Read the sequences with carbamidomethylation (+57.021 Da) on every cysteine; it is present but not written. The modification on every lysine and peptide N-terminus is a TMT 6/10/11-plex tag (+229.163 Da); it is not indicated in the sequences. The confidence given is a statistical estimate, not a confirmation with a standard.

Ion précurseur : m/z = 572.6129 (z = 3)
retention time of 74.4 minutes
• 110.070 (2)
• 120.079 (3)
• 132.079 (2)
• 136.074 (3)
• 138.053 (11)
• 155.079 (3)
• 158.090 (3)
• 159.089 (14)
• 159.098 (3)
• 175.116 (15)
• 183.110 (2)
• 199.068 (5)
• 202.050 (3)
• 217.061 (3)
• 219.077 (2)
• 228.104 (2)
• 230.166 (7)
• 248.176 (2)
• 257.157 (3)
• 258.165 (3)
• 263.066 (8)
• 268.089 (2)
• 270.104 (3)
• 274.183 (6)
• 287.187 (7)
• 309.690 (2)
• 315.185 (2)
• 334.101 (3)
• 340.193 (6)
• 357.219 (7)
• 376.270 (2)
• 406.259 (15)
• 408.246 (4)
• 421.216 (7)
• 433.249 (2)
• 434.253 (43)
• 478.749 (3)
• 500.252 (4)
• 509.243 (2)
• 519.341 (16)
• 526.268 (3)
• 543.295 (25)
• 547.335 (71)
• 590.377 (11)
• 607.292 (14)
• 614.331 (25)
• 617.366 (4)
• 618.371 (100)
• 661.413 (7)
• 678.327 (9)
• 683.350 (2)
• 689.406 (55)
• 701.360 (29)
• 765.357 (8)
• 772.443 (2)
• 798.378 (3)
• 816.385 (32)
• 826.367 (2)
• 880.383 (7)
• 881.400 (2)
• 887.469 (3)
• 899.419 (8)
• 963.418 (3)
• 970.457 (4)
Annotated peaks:
- 175.12: y1+ +R
- 274.18: y2+ +V
- 421.22: y3+ +M[Oxidation]
- 607.29: y4+ +W
- 678.33: y5+ +A
- 765.36: y6+ +S
- 880.38: y7+ +D
- 287.19: b1+ +G
- 434.25: b2+ +F
- 547.34: b3+ +L
- 618.37: b4+ +A
- 689.41: b5+ +A
- 158.09: y1-NH3+
- 257.16: y2-NH3+
- 357.22: y3-CH4SO+
- 543.30: y4-CH4SO+
- 614.33: y5-CH4SO+
- 701.36: y6-CH4SO+
- 816.39: y7-CH4SO+
- 963.42: y8-CH4SO+
- 772.44: b6-CH4SO+
- 887.47: b7-CH4SO+
- 406.26: a2+
- 519.34: a3+
- 590.38: a4+
- 661.41: a5+
- 219.08: int AM[Oxidation]
- 263.07: int M[Oxidation]D
- 334.10: int AM[Oxidation]D
- 120.08: imm F
- 159.09: imm W
- 230.17: tag ion
Top hit: GFLAAM[Oxidation]DSAWM[Oxidation]VR 99%
Calculated monoisotopic mass: 1714.8374 Da | Mass error: -11.9 ppm | Bonds covered: 12 of 12 | Source protein: [F-actin]-monooxygenase MICAL3 (Mical3, Q8CJ19) | Order not fixed by the main ion series: none

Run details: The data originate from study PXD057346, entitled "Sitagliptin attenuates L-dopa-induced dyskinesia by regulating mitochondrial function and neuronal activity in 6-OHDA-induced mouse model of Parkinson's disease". Species: Mus musculus. Sample conditions: run type: fraction series; material: striatum; mixed conditions: vehicle + L-dopa and sitagliptin + L-dopa; fraction: fraction 11. Protein digestion was performed with trypsin. Tandem mass spectra were obtained on Orbitrap Exploris 240 by means of HCD fragmentation.